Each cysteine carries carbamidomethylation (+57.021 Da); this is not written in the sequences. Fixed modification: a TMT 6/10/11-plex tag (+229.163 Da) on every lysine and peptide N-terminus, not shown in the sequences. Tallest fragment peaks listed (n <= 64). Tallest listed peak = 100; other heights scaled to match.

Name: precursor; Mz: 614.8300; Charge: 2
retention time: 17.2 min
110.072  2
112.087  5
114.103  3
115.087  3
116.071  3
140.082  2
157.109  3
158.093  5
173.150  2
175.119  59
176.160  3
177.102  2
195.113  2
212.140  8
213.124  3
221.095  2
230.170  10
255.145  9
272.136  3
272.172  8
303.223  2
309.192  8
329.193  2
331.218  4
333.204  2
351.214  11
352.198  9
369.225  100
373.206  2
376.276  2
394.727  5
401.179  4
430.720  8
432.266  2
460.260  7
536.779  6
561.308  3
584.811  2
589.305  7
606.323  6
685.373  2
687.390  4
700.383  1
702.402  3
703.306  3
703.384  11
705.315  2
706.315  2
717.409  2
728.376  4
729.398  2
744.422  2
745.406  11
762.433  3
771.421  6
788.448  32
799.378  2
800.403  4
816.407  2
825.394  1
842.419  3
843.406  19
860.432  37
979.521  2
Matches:
* TEERDPPR | almost certain, 99%
Theoretical neutral mass: 1227.6411 Da | Intensity explained: 69% | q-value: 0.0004 | Protein's organism: Mus musculus | Observed mass: 1227.645 Da
Ions assigned:
110.072  2 none
112.087  5 imm. R-NH3
114.103  3 none
115.087  3 none
116.071  3 none
140.082  2 none
157.109  3 y1-H2O
158.093  5 y1-NH3
173.150  2 none
175.119  59 y1
176.160  3 none
177.102  2 none
195.113  2 PP internal
212.140  8 none
213.124  3 none
221.095  2 none
230.170  10 intact tag
255.145  9 y2-NH3
272.136  3 RD internal
272.172  8 y2
303.223  2 a1
309.192  8 none
329.193  2 none
331.218  4 b1
333.204  2 none
351.214  11 y3-H2O
352.198  9 y3-NH3
369.225  100 y3
373.206  2 b4^2
376.276  2 none
394.727  5 none
401.179  4 ERD internal
430.720  8 b5^2
432.266  2 a2
460.260  7 b2
536.779  6 none
561.308  3 a3
584.811  2 none
589.305  7 b3
606.323  6 none
685.373  2 none
687.390  4 none
700.383  1 none
702.402  3 none
703.306  3 none
703.384  11 none
705.315  2 none
706.315  2 none
717.409  2 a4
728.376  4 b4-NH3
729.398  2 none
744.422  2 none
745.406  11 b4
762.433  3 none
771.421  6 none
788.448  32 none
799.378  2 none
800.403  4 none
816.407  2 none
825.394  1 none
842.419  3 b5-H2O
843.406  19 b5-NH3
860.432  37 b5
979.521  2 none

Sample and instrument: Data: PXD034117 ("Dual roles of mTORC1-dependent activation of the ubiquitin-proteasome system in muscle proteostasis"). This sample is of Mus musculus origin. Recorded for this sample: material: skeletal muscle. The peptides come from proteins digested with trypsin. Tandem mass spectra were obtained on Q Exactive HF.